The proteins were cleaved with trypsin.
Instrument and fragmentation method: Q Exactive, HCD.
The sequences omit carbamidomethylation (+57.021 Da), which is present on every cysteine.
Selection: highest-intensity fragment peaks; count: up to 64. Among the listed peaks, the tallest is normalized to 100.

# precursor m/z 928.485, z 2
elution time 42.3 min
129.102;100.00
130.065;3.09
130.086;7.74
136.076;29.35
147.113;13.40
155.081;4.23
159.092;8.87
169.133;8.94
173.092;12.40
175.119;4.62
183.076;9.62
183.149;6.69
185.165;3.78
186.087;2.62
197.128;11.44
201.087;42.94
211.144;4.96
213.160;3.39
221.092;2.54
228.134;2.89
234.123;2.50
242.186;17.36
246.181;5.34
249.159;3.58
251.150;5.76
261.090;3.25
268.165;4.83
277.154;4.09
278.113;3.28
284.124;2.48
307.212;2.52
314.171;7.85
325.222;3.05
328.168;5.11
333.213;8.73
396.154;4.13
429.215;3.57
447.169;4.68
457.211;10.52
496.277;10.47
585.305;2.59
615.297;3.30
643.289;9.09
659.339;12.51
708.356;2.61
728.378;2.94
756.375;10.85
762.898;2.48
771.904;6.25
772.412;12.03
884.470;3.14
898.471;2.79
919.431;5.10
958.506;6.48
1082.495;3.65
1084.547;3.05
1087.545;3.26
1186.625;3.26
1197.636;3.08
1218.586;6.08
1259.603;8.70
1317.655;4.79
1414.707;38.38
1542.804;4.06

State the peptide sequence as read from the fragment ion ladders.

Precursor record: m/z 928.485 | charge 2+ | neutral mass 1854.955 Da.

We read the y series from the C-terminus, starting from water plus a proton (19.018):
y1 147.113: +128.095 = K
y2 246.181: +99.068 = V
y3 333.213: +87.032 = S
y4 496.277: +163.064 = Y
y5 659.339: +163.062 = Y
y7 958.506: +299.167 = a gap that may be L/I + W (this step gives no order)
y8 1087.545: +129.039 = E
y9 1218.586: +131.041 = M
y10 1317.655: +99.069 = V
y11 1414.707: +97.052 = P
y12 1542.804: +128.097 = K
Intact peptide (MH+) less the final y ion: 313.16 = an unread stretch

b ions, from the N-terminus, starting at a proton (1.007):
b2 201.087: +200.080 = a gap that may be A + E (this step gives no order)
b3 314.171: +113.084 = L/I
b(n) 898.471: +584.300 = an unread stretch
b(n) 1084.547: +186.076 = W
b(n) 1197.636: +113.089 = L/I

Together the steps give [200.080]LKPVMEWLYYSVK, with each open stretch written as its mass. Mass does not tell L from I, so L stands for either.

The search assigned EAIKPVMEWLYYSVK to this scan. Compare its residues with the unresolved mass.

Gap 200.080 -> EA (200.080)
Its calculated mass is 1854.959 Da, and the precursor gives 1854.955.

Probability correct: 99%
Explained peaks:
- 147.113: y1+
- 246.181: y2+
- 333.213: y3+
- 496.277: y4+
- 659.339: y5+
- 958.506: y7+
- 1087.545: y8+
- 1218.586: y9+
- 1317.655: y10+
- 1414.707: y11+
- 1542.804: y12+
- 771.904: y12++
- 201.087: b2+
- 314.171: b3+
- 898.471: b8+
- 1084.547: b9+
- 1197.636: b10+
- 129.102: y1-H2O+
- 130.086: y1-NH3+
- 762.898: y12-H2O++
- 183.076: b2-H2O+
- 173.092: a2+
- 169.133: internal PV-CO
- 197.128: internal PV
- 242.186: internal IK
- 249.159: internal LY-CO
- 261.090: internal ME
- 277.154: internal LY
- 325.222: internal KPV
- 328.168: internal PVM
- 429.215: internal EWL
- 447.169: internal MEW
- 457.211: internal PVME
- 643.289: internal PVMEW
- 756.375: internal PVMEWL
- 136.076: Imm-Y
- 159.092: Imm-W